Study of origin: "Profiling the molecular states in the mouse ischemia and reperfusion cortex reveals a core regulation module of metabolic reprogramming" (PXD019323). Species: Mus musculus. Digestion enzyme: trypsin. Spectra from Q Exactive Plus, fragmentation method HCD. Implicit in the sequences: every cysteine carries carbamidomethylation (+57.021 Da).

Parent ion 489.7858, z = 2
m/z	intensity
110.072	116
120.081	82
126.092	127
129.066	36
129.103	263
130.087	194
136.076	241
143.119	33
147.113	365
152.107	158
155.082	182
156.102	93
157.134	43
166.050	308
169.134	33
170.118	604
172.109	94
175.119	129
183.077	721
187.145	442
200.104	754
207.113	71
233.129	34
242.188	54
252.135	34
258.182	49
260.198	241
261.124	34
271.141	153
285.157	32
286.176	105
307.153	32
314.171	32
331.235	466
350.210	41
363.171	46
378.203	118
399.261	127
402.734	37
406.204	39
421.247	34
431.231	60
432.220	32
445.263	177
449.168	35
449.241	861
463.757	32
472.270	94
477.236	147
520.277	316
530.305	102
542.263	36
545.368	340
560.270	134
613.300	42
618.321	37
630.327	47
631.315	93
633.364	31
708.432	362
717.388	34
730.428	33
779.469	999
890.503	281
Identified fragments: y1-H2O at 129.103; y1-NH3 at 130.087; Y immonium at 136.076; y1 at 147.113; a2 at 172.109; b2-NH3 at 183.077; b2 at 200.104; y2-H2O at 242.188; internal K[hydroxyisobutyryl]A-CO at 258.182; y2 at 260.198; b3 at 271.141; internal K[hydroxyisobutyryl]A at 286.176; y3 at 331.235; internal YK[hydroxyisobutyryl]-CO at 350.210; internal YK[hydroxyisobutyryl] at 378.203; internal K[hydroxyisobutyryl]AL at 399.261; internal AYK[hydroxyisobutyryl] at 449.241; internal AYK[hydroxyisobutyryl]A at 520.277; y4 at 545.368; b5-H2O at 630.327; b5-NH3 at 631.315; y5 at 708.432; y6 at 779.469; y7-NH3 at 890.503
Candidate sequences:
1. AQAYK[hydroxyisobutyryl]ALK	high, 90%
Modified residues: hydroxyisobutyrylation on K5
Calculated mass: 977.5546 Da
Species: Mus musculus
Stretches of unproven order: A1-Q2